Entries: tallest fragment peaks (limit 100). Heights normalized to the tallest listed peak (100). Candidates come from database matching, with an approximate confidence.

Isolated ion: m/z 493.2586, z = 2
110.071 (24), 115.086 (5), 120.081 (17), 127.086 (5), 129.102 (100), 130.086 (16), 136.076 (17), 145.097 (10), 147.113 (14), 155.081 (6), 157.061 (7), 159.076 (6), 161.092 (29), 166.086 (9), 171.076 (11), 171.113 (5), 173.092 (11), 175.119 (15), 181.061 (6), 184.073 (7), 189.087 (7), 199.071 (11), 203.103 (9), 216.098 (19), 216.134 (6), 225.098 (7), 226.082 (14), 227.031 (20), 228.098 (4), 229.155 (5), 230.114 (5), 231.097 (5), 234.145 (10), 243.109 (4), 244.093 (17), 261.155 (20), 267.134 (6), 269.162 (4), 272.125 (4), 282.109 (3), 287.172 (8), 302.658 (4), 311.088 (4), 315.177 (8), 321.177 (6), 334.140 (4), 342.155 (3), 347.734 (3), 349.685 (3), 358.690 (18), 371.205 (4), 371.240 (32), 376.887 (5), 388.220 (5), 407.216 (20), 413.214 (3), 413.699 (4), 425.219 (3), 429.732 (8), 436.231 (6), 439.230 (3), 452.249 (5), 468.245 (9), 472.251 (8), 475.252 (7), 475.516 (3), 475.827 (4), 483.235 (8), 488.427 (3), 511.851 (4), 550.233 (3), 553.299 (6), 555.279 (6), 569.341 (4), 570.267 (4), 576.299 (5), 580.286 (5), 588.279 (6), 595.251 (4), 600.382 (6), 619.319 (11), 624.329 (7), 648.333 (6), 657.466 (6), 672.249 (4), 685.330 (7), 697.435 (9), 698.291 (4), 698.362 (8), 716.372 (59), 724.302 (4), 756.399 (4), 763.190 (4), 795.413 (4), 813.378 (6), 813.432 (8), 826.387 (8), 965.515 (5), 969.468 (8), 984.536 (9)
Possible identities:
- ATPPFTHSK: 0.99
Calculated mass: 984.5029 Da
Bond coverage: 7 of 8
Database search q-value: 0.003
Residues the ladder does not order: A1-T2
Peak annotations: 110.071 immonium H | 120.081 immonium F | 129.102 y1-H2O | 130.086 y1-NH3 | 145.097 a2 | 147.113 y1 | 155.081 b2-H2O | 173.092 b2 | 216.134 y2-H2O | 234.145 y2 | 349.685 y6-H2O^2 | 358.690 y6^2 | 371.205 y3 | 407.216 y7^2 | 472.251 y4 | 483.235 int(PFTH) | 570.267 int(PFTHS) | 580.286 int(PPFTH) | 619.319 y5 | 698.362 y6-H2O | 716.372 y6 | 795.413 y7-H2O | 813.432 y7

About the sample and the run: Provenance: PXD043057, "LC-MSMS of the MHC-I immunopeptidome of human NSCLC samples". Sample species: Homo sapiens. Sample details: material: lung tumor tissue; clinical group: non-small cell lung carcinoma; extract: MHC class I immunoprecipitation (W6/32), eluted peptides. Which protease was used? None; the peptides were measured undigested. What were the spectra measured on? orbitrap.